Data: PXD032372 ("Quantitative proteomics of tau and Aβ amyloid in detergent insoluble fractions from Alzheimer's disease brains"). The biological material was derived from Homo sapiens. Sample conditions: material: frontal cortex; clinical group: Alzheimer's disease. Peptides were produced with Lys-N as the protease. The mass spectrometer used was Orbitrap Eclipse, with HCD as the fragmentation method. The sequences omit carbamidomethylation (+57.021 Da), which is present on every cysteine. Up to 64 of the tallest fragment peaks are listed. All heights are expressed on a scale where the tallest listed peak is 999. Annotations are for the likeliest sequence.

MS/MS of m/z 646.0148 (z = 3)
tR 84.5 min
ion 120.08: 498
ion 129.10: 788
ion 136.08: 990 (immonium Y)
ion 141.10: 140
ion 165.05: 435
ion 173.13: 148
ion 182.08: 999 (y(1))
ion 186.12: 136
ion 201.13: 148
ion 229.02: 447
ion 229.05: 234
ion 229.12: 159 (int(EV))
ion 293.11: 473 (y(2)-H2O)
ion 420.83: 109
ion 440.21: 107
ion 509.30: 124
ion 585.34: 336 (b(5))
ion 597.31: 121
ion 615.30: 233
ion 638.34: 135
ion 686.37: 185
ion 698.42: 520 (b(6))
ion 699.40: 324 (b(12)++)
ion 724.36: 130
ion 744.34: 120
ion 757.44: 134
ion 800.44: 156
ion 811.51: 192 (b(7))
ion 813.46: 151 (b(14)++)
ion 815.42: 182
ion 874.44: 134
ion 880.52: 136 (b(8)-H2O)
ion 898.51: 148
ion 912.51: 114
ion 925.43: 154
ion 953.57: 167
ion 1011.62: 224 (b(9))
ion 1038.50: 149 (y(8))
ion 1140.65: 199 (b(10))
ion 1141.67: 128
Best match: KLQSQLLSLEKEVEEY
ID confidence: possible
Close rivals: KLQSQLLSIEKEVEEY [possible]
Leucine and isoleucine cannot be told apart here.